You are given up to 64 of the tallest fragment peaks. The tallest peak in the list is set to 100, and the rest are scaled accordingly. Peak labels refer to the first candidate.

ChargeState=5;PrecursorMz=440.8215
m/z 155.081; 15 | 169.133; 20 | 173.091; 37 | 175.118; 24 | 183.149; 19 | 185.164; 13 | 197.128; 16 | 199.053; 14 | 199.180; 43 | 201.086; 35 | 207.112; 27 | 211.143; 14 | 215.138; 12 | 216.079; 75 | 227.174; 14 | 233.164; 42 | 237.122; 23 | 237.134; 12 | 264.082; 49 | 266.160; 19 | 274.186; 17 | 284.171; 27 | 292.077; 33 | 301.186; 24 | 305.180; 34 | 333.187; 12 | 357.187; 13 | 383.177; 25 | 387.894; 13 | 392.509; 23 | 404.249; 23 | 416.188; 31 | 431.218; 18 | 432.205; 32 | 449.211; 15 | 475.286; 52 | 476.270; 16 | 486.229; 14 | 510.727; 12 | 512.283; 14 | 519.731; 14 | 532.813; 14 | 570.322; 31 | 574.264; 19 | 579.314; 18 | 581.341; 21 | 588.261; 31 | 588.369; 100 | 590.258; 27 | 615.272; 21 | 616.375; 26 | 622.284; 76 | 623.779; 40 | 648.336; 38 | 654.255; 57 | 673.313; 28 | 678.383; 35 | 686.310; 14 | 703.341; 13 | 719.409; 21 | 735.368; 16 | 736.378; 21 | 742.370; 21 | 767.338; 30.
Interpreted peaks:
- y2-H2O, 266.160
- y2, 284.171
- b3, 357.187
- b10+++, 392.509
- b11+++, 416.188
- b12+++, 449.211
- b4, 486.229
- b9-H2O++, 510.727
- y4, 512.283
- b9++, 519.731
- b10++, 588.261
- b5, 615.272
- b11++, 623.779
- b12++, 673.313
- b6, 686.310
- y6, 742.370
Assignment: RAEEEAHSQHAVITEEVHK (almost certain)
Modifications: none | Calculated monoisotopic mass: 2199.0669 Da | Precursor mass error: +1.9 ppm | Explained intensity: 20% | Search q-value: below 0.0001 | From protein: Desmoplakin b (LOC115591463, A0A671W820) | Residues: 1111-1129 | Protein's organism: Sparus aurata | Observed mass: 2199.071 Da

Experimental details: The biological source of the sample is Sparus aurata. For digestion, trypsin was used. What were the spectra measured on? Q Exactive.